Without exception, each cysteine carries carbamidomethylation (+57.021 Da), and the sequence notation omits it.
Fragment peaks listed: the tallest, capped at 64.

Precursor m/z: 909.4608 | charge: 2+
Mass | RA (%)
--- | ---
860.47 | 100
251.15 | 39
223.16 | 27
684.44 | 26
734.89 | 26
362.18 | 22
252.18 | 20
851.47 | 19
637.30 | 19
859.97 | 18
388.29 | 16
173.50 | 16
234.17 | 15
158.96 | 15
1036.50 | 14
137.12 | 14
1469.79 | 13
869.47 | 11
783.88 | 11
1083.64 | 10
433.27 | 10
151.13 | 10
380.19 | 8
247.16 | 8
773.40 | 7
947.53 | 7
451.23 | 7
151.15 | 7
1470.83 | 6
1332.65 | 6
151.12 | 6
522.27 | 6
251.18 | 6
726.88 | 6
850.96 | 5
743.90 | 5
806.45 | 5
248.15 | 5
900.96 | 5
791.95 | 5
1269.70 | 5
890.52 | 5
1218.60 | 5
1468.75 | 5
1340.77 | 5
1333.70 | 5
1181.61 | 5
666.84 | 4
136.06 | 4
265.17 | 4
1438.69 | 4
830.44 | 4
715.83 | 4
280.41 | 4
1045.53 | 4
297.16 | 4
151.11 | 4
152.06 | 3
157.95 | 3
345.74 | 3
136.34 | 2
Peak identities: 137.12 y1-H2O+, 223.16 a2+, 234.17 y2-H2O+, 251.15 b2+, 252.18 y2+, 265.17 int(QK[Label:13C(6)15N(2)]), 297.16 int(PAQ), 362.18 b3-H2O+, 380.19 b3+, 388.29 y3+, 433.27 int(PAQK[Label:13C(6)15N(2)]), 451.23 b4+, 522.27 b5+, 637.30 b6+, 666.84 b13-H3PO4++, 684.44 y6+, 715.83 b13++, 734.89 b14-H3PO4++, 773.40 b7+, 783.88 b14++, 791.95 y15-H3PO4++, 830.44 b8+, 860.47 precursor-H3PO4++, 890.52 y8-H3PO4+, 900.96 precursor-NH3++, 947.53 y9-H3PO4+, 1036.50 b10-H3PO4+, 1045.53 y9+, 1083.64 y10-H3PO4+, 1181.61 y10+, 1269.70 y12-H3PO4+, 1332.65 b13-H3PO4+, 1340.77 y13-H3PO4+, 1438.69 y13+, 1468.75 b14-H3PO4+, 1469.79 y14-H3PO4+
Best hit: HLEAADK[Label:13C(6)15N(2)]GHS[Phospho]PAQK[Label:13C(6)15N(2)]PK[Label:13C(6)15N(2)] (high, 99%)
Modified residues: a heavy SILAC label on K7, phosphorylation on S10, a heavy SILAC label on K14 and a heavy SILAC label on K16 | Formula: C56[13C]18H121N18[15N]6O26P | Share of listed intensity explained: 73% | From protein: Zinc finger protein 638 (ZNF638, Q14966) | Measured neutral mass: 1816.907 Da

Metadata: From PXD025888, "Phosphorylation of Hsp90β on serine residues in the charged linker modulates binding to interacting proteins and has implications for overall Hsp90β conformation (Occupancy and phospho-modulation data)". Sample: Homo sapiens. The data come from Orbitrap Fusion.